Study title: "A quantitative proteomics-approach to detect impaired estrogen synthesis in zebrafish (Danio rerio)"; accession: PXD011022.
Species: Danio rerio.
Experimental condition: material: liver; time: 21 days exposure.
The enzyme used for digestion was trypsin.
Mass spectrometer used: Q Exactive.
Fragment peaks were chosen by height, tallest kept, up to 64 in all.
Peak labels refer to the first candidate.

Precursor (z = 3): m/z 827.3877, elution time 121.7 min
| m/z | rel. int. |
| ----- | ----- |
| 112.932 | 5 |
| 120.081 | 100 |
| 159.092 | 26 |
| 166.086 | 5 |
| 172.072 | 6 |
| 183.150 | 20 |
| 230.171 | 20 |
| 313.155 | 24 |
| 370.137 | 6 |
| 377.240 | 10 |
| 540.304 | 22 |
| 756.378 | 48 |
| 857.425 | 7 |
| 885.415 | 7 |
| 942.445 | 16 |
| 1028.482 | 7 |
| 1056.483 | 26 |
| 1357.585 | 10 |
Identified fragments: 166.086 is y1 +F; 313.155 is y2 +F; 377.240 is b1 +(tmt)-F; 540.304 is b2 +Y; 756.378 is b4 +TD; 885.415 is b5 +E; 942.445 is b6 +G; 1056.483 is b7 +N; 1357.585 is b9 +WD; 857.425 is a5; 172.072 is internal GN; 120.081 is F immonium; 159.092 is W immonium; 230.171 is whole tag
First choice: (tmt)-FYTDEGNWDLTGNNTPIFF
Est. probability: 99%
PTMs: a TMT 6/10/11-plex tag on the N-terminus; Chemical formula: C113[13C]4H159N24[15N]O35; Calculated mass: 2479.1535 Da; Bond coverage: 9 of 18; Protein's organism: Danio rerio; Neutral mass: 2479.141 Da; Specificity: one end was not made by the enzyme; Order not shown by the fragments: T3-D4, W8-D9, L10-I17